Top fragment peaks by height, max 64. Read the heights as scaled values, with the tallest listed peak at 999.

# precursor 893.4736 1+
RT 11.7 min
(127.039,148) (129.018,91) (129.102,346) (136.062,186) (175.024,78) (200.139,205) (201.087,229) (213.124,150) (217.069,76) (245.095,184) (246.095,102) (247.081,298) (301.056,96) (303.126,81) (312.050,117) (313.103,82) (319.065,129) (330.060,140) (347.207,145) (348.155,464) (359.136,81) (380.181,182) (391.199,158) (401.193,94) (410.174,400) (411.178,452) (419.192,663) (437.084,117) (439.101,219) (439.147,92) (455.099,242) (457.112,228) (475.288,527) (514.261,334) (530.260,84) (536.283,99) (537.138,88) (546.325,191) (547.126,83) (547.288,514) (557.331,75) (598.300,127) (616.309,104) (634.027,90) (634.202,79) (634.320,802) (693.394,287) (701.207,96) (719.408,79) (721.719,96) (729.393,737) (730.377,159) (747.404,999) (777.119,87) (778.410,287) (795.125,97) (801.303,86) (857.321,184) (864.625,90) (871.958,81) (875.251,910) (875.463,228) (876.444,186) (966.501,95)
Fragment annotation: y4+ 475.288, y5+ 546.325, y6+ 693.394, b2+ 201.087, b3+ 348.155, b4+ 419.192, b5+ 547.288, b6+ 634.320, b7+ 747.404, b5-NH3+ 530.260, b6-H2O+ 616.309, b7-H2O+ 729.393, b7-NH3+ 730.377, a4+ 391.199, a7+ 719.408, p-H2O+ 875.463, p-NH3+ 876.444, int(AK) 200.139, int(FAK) 347.207
Ranked matches:
#1 AEFAKSLQ (prob. 99%)
Theoretical neutral mass: 892.4654 Da
Share of listed intensity explained: 47%
Bond coverage: 6 of 7
Protein's organism: Homo sapiens
Residues whose order the peaks leave open: A1-E2

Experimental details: Organism: Homo sapiens. Experimental condition: strain: A375; material: melanoma cells; extract: MHC class I immunopeptides (mild acid elution); method: Orbitrap Astral, data dependent acquisition. The peptides were not produced by a protease digestion step. These are HCD spectra.